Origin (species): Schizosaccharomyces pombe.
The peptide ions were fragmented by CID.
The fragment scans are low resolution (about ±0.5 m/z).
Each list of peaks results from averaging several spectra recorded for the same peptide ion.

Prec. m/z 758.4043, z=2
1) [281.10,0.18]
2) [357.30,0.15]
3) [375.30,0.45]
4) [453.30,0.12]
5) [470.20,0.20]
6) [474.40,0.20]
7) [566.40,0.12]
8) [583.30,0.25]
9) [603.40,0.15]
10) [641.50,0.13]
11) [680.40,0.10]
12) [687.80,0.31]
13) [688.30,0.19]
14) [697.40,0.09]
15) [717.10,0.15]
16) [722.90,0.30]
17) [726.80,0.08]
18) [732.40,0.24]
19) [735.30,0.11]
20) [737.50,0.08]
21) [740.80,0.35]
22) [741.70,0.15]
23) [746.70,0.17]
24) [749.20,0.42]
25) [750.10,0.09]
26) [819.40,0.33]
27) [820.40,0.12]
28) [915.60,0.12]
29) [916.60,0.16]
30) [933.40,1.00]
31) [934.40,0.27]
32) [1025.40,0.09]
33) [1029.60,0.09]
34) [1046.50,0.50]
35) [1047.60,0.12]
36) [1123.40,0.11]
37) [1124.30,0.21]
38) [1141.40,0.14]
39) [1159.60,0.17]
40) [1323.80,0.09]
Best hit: LNELLNSEEVSLR
Assignment confidence: confident
Mods: none
Formula: C64H110N18O24
Calculated mass: 1514.7940 Da
Explained intensity: 63%
Cleavages seen: 8 of 12
Organism: Schizosaccharomyces pombe
Residues the ladder does not order: L1-E3, S11-R13
Matched peaks:
1) [281.10,0.18] = ?
2) [357.30,0.15] = b3 or y3-H2O
3) [375.30,0.45] = y3
4) [453.30,0.12] = b4-NH3
5) [470.20,0.20] = b4
6) [474.40,0.20] = y4
7) [566.40,0.12] = b5-NH3
8) [583.30,0.25] = b5
9) [603.40,0.15] = y5
10) [641.50,0.13] = ?
11) [680.40,0.10] = b6-NH3
12) [687.80,0.31] = ?
13) [688.30,0.19] = ?
14) [697.40,0.09] = b6
15) [717.10,0.15] = ?
16) [722.90,0.30] = ?
17) [726.80,0.08] = ?
18) [732.40,0.24] = y6
19) [735.30,0.11] = ?
20) [737.50,0.08] = ?
21) [740.80,0.35] = ?
22) [741.70,0.15] = ?
23) [746.70,0.17] = ?
24) [749.20,0.42] = precursor-H2O++
25) [750.10,0.09] = ?
26) [819.40,0.33] = y7
27) [820.40,0.12] = y7 M+1
28) [915.60,0.12] = ?
29) [916.60,0.16] = ?
30) [933.40,1.00] = y8
31) [934.40,0.27] = y8 M+1
32) [1025.40,0.09] = b9-NH3
33) [1029.60,0.09] = ?
34) [1046.50,0.50] = y9
35) [1047.60,0.12] = y9 M+1
36) [1123.40,0.11] = ?
37) [1124.30,0.21] = ?
38) [1141.40,0.14] = b10
39) [1159.60,0.17] = y10
40) [1323.80,0.09] = ?